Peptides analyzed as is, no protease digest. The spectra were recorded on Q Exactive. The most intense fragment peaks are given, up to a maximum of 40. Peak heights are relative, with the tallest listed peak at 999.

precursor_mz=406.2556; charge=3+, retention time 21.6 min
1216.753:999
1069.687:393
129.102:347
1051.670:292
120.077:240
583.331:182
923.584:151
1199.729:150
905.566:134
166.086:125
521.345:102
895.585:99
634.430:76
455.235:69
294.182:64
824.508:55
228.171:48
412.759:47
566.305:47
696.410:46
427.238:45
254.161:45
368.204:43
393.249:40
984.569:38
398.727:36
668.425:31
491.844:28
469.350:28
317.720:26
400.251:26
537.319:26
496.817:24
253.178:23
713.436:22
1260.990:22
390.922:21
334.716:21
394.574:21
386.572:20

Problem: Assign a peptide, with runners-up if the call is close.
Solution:
1. RPNSKIKVKF | confident, 99%

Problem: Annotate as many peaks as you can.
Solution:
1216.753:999 p
1069.687:393 unassigned
129.102:347 unassigned
1051.670:292 b9
120.077:240 unassigned
583.331:182 b5
923.584:151 b8
1199.729:150 unassigned
905.566:134 b8-H2O
166.086:125 y1
521.345:102 y4
895.585:99 a8
634.430:76 y5
455.235:69 b4
294.182:64 y2
824.508:55 b7
228.171:48 unassigned
412.759:47 b7++
566.305:47 b5-NH3
696.410:46 b6
427.238:45 a4
254.161:45 b2
368.204:43 b3
393.249:40 y3
984.569:38 unassigned
398.727:36 unassigned
668.425:31 unassigned
491.844:28 unassigned
469.350:28 int. KIKV
317.720:26 y5++
400.251:26 p-H2O+++
537.319:26 unassigned
496.817:24 unassigned
253.178:23 unassigned
713.436:22 unassigned
1260.990:22 unassigned
390.922:21 unassigned
334.716:21 unassigned
394.574:21 unassigned
386.572:20 unassigned

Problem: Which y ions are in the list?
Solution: y1, y2, y3, y4 and y5.

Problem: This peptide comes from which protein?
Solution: DNA-dependent metalloprotease SPRTN (SPRTN, Q9H040), residues 295 to 304.